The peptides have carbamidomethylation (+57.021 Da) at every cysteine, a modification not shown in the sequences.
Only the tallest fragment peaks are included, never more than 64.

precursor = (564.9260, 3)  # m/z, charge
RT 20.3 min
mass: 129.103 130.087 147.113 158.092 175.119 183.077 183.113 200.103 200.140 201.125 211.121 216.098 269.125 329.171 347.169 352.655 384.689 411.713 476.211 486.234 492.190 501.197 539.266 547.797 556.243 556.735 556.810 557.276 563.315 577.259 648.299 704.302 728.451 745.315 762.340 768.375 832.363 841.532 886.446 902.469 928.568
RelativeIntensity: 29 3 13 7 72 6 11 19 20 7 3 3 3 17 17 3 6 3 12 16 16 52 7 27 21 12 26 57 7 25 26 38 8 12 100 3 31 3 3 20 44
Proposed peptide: ERAEAM[Oxidation]QVNATEGDR
Confidence in the match: confident, 99%
Modifications: oxidation on M6 | Formula: C65H109N23O28S | Precursor mass error: +1.7 ppm | Explained intensity: 53% | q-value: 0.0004 | Precursor neutral mass: 1691.756 Da
Matched peaks: 158.092: y1-NH3, 175.119: y1, 269.125: b2-NH3, 347.169: y3, 352.655: b6 2+, 476.211: y4, 486.234: b4, 539.266: b5-H2O, 557.276: b5, 577.259: y5, 648.299: y6, 704.302: b6, 745.315: y7-NH3, 762.340: y7, 832.363: b7

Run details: Taxonomy: Leishmania mexicana MHOM/GT/2001/U1103. Recorded for this sample: run type: fraction series; time: promastigote stage; material: deflagellated cell bodies; extract: detergent-soluble (1% octylglucoside supernatant); fraction: gel slice 3. Cleaved with trypsin. The spectra were recorded on Q Exactive.